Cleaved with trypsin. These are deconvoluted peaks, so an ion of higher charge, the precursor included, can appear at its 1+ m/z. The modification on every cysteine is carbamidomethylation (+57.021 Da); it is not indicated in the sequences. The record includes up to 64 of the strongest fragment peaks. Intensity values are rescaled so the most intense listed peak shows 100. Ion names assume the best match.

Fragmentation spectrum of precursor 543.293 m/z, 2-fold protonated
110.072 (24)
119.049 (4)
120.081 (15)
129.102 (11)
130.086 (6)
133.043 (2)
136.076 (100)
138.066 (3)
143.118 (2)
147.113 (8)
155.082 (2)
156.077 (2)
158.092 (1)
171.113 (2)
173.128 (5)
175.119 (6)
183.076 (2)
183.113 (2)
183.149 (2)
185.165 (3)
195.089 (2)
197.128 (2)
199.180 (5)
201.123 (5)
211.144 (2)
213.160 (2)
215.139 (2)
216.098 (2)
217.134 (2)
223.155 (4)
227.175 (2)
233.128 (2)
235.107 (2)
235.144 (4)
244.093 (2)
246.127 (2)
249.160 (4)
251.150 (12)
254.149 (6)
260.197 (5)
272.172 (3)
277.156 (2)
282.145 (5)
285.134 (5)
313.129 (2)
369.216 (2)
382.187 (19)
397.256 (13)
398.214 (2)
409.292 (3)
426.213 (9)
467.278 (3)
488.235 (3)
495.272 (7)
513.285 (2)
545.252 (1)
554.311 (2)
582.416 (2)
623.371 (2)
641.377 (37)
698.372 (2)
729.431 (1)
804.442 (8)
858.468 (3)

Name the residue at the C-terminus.
Lysine (K).

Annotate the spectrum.
136.076	Y immonium
641.377	y5
110.072	H immonium
382.187	PFH internal
120.081	F immonium
397.256	y3
251.150	HL internal
129.102	y1-H2O
147.113	y1
804.442	y6
495.272	PFHL internal
254.149	a3
130.086	y1-NH3
285.134	FH internal
260.197	y2
282.145	b3
223.155	HL-CO internal
143.118	AV-CO internal
155.082	a2
183.076	b2
171.113	AV internal
545.252	YPFH internal

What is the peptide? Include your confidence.
(-17.03)-QAVYPFHLK
Chance of being right: 0.99

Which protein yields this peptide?
Uncharacterized protein LOC118279006 (LOC118279006, A0A9R0F3W3, Spodoptera frugiperda), residues 1557 to 1565.

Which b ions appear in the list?
b2 and b3.

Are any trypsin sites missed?
Missed sites: 0.